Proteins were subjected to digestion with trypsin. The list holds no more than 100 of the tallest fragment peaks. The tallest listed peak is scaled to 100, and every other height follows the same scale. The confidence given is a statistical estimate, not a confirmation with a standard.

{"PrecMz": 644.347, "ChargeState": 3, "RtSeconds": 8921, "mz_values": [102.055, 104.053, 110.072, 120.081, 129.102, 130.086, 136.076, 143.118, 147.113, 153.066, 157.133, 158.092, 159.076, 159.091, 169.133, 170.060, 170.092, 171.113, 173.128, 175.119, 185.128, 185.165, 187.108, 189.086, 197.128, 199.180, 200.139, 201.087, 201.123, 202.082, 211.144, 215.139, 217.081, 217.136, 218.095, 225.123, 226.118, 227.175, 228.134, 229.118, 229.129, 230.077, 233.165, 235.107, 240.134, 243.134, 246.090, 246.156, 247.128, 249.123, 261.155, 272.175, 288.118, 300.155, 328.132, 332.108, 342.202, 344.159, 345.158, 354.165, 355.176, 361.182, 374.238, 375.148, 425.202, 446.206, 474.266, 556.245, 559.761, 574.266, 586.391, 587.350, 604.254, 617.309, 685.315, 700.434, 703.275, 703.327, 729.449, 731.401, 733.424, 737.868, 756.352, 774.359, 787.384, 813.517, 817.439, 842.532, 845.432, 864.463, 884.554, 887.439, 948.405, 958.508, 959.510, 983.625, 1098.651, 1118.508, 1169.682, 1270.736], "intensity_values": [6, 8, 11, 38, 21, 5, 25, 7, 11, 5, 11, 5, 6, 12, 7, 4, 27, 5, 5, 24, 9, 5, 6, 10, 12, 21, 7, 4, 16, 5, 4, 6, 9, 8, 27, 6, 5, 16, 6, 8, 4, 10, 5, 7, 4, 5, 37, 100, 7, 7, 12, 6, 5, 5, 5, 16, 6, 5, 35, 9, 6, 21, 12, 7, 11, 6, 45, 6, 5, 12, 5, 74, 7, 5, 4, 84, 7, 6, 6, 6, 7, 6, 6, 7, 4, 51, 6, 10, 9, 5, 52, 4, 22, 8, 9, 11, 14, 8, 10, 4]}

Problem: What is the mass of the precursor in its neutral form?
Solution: (m/z − 1.00728) × 3 = 1930.019 Da.

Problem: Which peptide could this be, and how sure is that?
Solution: NMVTGASTADVAIILIDAR (99%)

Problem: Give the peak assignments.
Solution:
y2	246.16
y6	700.43
y5	587.35
y8	884.55
y7	813.52
y4	474.27
b2	246.09
b3	345.16
a2	218.10
y1	175.12
b10	948.41
internal II-CO	199.18
y3	361.18
internal II	227.18
internal VT	201.12
y10	1098.65
b6	574.27
internal AI-CO	157.13
y9	983.63
internal ST	189.09
y11	1169.68
internal AI	185.13
internal ID	229.12
imm(M)	104.05
b12	1118.51
internal STAD	375.15
internal VA-CO	143.12
internal LID	342.20
internal TG	159.08
b4	446.21
internal VT-CO	173.13
y3-NH3	344.16
internal VA	171.11
b3-NH3	328.13
y1-NH3	158.09
internal TAD	288.12
internal IDA	300.16
y2-NH3	229.13
y12	1270.74